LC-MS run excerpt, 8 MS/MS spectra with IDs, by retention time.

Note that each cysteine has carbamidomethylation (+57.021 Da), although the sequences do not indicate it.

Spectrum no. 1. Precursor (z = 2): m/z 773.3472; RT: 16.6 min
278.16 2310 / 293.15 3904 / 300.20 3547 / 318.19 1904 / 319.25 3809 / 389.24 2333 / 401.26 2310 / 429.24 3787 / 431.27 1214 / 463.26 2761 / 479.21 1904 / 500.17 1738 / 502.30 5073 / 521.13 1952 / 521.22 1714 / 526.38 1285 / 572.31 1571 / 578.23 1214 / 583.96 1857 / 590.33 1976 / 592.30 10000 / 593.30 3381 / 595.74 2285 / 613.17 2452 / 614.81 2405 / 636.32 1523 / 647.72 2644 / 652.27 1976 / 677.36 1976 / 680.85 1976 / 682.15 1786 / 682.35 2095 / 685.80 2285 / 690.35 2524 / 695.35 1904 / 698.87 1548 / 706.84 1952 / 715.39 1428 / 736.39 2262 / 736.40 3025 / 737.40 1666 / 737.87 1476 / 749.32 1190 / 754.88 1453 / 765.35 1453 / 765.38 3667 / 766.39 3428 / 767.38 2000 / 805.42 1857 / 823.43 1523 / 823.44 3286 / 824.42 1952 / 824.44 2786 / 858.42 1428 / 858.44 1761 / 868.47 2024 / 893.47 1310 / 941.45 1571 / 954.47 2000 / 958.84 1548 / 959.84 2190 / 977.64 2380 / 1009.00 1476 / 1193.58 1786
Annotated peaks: b5 at 592.30, y5 at 502.30, b3 at 300.20, b5 isotope at 593.30, y8 at 823.44, y7 at 736.40, b4 at 463.26, y9 at 954.47, y8 isotope at 824.42, a6 at 695.35, y8-H2O at 805.42, y7 isotope at 737.40, y6-NH3 at 572.31, y13++ at 737.87
Best match: ADIYEMSFSPNGSK (confident)
Modified residues: none
Calculated monoisotopic mass: 1544.6817 Da
Precursor mass error: -1.2 ppm
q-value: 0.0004
Protein match: SVP1-like protein 2 (HSV2, P50079)
Residues: 270-283

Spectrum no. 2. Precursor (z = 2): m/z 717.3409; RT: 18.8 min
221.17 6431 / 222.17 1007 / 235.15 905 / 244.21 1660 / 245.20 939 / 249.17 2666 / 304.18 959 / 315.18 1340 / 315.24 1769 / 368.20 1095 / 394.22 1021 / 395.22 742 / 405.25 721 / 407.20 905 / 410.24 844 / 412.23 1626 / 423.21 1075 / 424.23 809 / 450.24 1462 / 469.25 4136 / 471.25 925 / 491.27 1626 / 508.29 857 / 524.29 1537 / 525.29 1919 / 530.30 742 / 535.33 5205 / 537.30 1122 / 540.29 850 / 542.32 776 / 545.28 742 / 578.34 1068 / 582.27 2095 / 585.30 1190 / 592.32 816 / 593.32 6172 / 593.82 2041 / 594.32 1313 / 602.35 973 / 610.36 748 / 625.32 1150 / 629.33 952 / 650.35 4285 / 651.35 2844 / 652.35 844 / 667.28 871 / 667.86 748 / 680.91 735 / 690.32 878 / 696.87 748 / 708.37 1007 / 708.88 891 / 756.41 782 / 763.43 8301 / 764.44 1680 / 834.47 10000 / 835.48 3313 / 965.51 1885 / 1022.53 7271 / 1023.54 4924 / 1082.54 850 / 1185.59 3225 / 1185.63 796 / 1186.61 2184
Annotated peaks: y8 at 834.47, y7 at 763.43, y10 at 1022.53, a2 at 221.17, y11++ at 593.32, y5 at 535.33, y10 isotope at 1023.54, y6 at 650.35, b4 at 469.25, y8 isotope at 835.48, y11 at 1185.59, b2 at 249.17, b5-H2O at 582.27, y9 at 965.51, y3 at 315.24, y7 isotope at 764.44, y2 at 244.21, b3 at 412.23, b3-H2O at 394.22, precursor-H2O++ at 708.37, a7 at 756.41
Best match: TFYGMALDGYAPK (confident)
Modified residues: none
Calculated monoisotopic mass: 1432.6697 Da
Precursor mass error: -1.7 ppm
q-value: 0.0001
Protein match: General amino acid permease AGP2 (AGP2, P38090)
Residues: 407-419

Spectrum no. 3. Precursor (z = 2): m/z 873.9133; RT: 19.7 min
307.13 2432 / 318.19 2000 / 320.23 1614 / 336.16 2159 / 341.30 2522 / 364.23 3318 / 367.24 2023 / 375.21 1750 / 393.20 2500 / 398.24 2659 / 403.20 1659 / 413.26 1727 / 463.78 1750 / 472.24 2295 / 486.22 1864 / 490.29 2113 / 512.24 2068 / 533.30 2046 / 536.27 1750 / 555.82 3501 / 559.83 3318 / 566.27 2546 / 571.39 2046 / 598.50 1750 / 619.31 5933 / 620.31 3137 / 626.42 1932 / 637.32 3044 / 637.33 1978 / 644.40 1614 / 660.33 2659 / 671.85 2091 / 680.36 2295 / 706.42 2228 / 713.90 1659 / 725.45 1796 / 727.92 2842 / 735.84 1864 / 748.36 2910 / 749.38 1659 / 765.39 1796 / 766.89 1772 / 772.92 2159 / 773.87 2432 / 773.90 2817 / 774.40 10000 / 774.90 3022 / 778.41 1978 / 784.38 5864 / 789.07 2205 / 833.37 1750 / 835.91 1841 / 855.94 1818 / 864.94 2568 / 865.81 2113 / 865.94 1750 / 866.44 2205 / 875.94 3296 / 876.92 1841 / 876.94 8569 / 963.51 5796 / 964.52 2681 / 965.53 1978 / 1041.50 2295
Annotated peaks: b6-H2O at 619.31, b7 at 784.38, y8 at 963.51, y9++ at 555.82, b3 at 364.23, b6-H2O isotope at 620.31, b6 at 637.32, y13++ at 773.90, y8 isotope at 964.52, precursor-H2O++ at 864.94, a4 at 393.20, y7 at 866.44, a3 at 336.16, y4-H2O at 490.29, b5 at 536.27, b4-H2O at 403.20
Best match: SIYGDTFPDENFTLK (probable)
Modified residues: none
Calculated monoisotopic mass: 1745.8148 Da
Precursor mass error: -1.6 ppm
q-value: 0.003
Protein match: Peptidyl-prolyl cis-trans isomerase B (CPR2, P23285)
Residues: 110-124

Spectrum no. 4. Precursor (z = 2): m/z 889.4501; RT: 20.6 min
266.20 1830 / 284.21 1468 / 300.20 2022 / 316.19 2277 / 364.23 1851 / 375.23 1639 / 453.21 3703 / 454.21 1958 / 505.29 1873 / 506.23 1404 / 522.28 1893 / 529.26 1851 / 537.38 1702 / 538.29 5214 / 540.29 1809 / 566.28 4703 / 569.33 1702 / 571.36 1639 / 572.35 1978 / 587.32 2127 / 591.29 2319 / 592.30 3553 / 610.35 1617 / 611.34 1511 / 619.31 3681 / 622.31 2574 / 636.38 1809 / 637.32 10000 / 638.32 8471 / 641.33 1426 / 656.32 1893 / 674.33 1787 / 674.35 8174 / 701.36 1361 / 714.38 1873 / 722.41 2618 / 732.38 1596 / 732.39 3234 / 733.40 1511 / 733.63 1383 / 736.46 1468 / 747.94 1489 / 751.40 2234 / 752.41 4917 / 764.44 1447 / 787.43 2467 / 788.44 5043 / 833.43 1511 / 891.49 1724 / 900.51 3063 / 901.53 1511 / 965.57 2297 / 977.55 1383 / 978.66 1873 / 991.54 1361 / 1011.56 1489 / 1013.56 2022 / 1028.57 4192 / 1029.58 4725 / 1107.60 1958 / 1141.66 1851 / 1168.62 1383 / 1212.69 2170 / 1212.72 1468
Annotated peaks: b6 at 637.32, y6 at 674.35, a5 at 538.29, b5 at 566.28, y9 at 1028.57, b4 at 453.21, b6-H2O at 619.31, b7-H2O at 732.39, y8 at 900.51, a7 at 722.41, y7 at 787.43, y11 at 1212.69, y5 at 587.32, y6-H2O at 656.32, y10 at 1141.66, y2-H2O at 266.20, y5-H2O at 569.33, y10++ at 571.36, b7-H2O isotope at 733.40, y8 isotope at 901.53, y9-NH3 at 1011.56, y2 at 284.21, y14++ at 764.44, b9 at 991.54
Best match: SYSDLAIQLISSTDHK (confident)
Modified residues: none
Calculated monoisotopic mass: 1776.8894 Da
Precursor mass error: -2.1 ppm
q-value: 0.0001
Protein match: ER-retained PMA1-suppressing protein 1 (EPS1, P40557)
Residues: 467-482

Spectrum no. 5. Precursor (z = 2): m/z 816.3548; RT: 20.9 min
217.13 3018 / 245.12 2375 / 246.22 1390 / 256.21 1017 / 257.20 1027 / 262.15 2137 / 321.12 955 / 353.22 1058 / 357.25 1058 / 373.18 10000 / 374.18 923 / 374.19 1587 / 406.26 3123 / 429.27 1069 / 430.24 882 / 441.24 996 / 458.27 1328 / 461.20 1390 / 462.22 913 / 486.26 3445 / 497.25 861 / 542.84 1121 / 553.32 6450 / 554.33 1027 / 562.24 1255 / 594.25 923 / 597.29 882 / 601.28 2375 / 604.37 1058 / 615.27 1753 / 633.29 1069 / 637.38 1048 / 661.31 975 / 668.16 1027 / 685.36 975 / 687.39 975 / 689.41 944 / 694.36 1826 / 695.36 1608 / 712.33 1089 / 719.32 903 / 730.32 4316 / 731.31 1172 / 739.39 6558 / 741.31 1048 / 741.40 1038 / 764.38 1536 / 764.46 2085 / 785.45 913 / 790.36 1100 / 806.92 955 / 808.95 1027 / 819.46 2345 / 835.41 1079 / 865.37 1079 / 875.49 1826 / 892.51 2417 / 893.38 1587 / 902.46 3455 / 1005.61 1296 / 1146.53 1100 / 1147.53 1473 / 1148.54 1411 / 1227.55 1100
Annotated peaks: b3 at 373.18, y5 at 739.39, y4 at 553.32, b6 at 730.32, y6 at 902.46, b4 at 486.26, y3 at 406.26, a2 at 217.13, b2 at 245.12, b5 at 601.28, y10++ at 694.36, a4 at 458.27, b6 isotope at 731.31, y8 at 1146.53, b6-H2O at 712.33, a7 at 865.37, y2-H2O at 257.20, y4 isotope at 554.33, b3 isotope at 374.18
Best match: DEQLDEYWFMQK (confident)
Modified residues: none
Calculated monoisotopic mass: 1630.6974 Da
Precursor mass error: -1.4 ppm
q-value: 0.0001
Protein match: Phospholipid-transporting ATPase NEO1 (NEO1, P40527)
Residues: 653-664

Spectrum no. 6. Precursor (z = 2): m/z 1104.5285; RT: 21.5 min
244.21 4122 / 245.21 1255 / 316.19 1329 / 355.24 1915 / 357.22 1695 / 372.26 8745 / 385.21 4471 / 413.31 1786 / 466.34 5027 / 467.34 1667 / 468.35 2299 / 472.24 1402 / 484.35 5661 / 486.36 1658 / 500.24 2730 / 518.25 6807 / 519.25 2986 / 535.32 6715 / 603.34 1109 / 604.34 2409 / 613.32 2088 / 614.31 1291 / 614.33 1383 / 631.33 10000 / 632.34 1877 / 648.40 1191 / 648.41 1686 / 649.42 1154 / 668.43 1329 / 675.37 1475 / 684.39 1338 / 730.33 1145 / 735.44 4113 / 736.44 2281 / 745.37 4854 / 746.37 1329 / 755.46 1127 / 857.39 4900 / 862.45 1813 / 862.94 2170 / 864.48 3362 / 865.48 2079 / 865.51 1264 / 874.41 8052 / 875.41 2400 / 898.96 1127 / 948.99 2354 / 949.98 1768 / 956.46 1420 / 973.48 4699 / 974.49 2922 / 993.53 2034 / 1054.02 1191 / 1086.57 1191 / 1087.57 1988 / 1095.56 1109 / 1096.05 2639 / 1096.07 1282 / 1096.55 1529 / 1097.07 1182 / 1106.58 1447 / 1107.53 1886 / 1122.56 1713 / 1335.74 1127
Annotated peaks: b6 at 631.33, y3 at 372.26, b8 at 874.41, b5 at 518.25, y4 at 535.32, b8-NH3 at 857.39, b7 at 745.37, b9 at 973.48, b4-H2O at 385.21, y2 at 244.21, y6 at 735.44, y7 at 864.48, b5 isotope at 519.25, b9 isotope at 974.49, b5-H2O at 500.24, b8 isotope at 875.41, y6 isotope at 736.44, b6-H2O at 613.32, y7 isotope at 865.48, y8 at 993.53, y3-NH3 at 355.24, b6 isotope at 632.34, y9 at 1122.56, y5 at 648.41, b9-NH3 at 956.46, b7 isotope at 746.37, b10 at 1086.57, a6 at 603.34, precursor-H2O++ at 1095.56
Best match: DSSLDLNEVIEEESIYQPK (confident)
Modified residues: none
Calculated monoisotopic mass: 2207.0481 Da
Precursor mass error: -2.6 ppm
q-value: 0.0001
Protein match: Vacuolar amino acid transporter 6 (AVT6, P40074)
Residues: 331-349

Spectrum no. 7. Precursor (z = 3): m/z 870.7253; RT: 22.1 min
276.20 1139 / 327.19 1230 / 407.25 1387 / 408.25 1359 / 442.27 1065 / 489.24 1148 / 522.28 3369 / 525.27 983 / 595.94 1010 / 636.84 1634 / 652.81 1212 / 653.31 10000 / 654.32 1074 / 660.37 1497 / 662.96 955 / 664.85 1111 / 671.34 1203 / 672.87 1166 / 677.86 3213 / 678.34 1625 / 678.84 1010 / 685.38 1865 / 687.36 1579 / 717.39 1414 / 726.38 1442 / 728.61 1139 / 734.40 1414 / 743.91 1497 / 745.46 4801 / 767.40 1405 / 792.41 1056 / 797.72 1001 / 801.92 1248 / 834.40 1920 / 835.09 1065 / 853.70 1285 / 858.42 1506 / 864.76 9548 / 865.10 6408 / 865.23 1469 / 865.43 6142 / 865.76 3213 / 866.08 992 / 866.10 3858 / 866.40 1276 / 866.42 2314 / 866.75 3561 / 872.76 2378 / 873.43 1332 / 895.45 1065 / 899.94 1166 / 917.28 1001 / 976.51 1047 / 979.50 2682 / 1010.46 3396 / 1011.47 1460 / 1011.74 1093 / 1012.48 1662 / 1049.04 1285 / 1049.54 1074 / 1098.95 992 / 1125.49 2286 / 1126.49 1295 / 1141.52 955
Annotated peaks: y5 at 653.31, precursor-H2O+++ at 864.76, y8 at 1010.46, y4 at 522.28, b12-H2O++ at 677.86, b17++ at 979.50, y9 at 1125.49, b9-NH3 at 1012.48, b15++ at 858.42, y3 at 407.25, y9 isotope at 1126.49, b6 at 671.34, y2 at 276.20, y5 isotope at 654.32, y7 at 895.45, b5-NH3 at 525.27, b10-NH3 at 1141.52
Best match: QIGGWEDKDELTLDDELMDMTR (probable)
Modified residues: none
Calculated monoisotopic mass: 2609.1625 Da
Precursor mass error: -3.2 ppm
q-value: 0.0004
Protein match: Tricalbin-1 (TCB1, Q12466)
Residues: 70-91

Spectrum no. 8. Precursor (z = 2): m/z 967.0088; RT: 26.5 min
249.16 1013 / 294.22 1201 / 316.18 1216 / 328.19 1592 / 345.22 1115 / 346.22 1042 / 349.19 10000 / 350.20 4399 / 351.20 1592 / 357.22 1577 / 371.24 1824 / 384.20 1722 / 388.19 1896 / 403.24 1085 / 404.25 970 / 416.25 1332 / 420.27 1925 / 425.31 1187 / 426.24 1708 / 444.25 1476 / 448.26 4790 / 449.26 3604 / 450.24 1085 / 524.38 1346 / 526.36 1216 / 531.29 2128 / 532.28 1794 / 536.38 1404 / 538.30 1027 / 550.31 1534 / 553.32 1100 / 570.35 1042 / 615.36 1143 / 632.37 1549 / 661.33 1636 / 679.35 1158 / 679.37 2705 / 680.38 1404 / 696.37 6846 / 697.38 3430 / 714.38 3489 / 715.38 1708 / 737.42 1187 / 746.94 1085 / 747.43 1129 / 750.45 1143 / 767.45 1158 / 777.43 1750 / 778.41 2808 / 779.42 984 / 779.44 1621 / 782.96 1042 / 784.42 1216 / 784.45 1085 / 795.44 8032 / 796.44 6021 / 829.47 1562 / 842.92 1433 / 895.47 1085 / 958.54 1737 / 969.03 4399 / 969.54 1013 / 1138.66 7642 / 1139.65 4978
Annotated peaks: b3 at 349.19, b7 at 795.44, y9 at 1138.66, b6 at 696.37, y9 isotope at 1139.65, b4 at 448.26, y5 at 714.38, b6 isotope at 697.38, b7-NH3 at 778.41, b6-NH3 at 679.37, b5-H2O at 531.29, a4 at 420.27, b7-H2O at 777.43, y5 isotope at 715.38, b6-NH3 isotope at 680.38, y2 at 294.22, a7 at 767.45, b7-NH3 isotope at 779.42
Best match: YNAVTFVPTLLYEQFK (probable)
Modified residues: none
Calculated monoisotopic mass: 1932.0033 Da
Precursor mass error: -0.1 ppm
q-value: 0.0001
Protein match: Phospholipid-transporting ATPase NEO1 (NEO1, P40527)
Residues: 180-195

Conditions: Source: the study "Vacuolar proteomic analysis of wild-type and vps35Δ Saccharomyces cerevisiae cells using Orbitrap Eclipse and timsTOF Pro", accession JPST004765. organism=Saccharomyces cerevisiae. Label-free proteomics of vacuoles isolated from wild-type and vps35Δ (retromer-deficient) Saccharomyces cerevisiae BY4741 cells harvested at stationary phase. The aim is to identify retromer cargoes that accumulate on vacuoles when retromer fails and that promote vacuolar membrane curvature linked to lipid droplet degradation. Experimental condition: strain: BY4741; material: isolated vacuoles; genotype: vps35 deletion; time: stationary phase. Enzyme: trypsin. Low-resolution MS/MS; allow 0.5 m/z on fragment masses.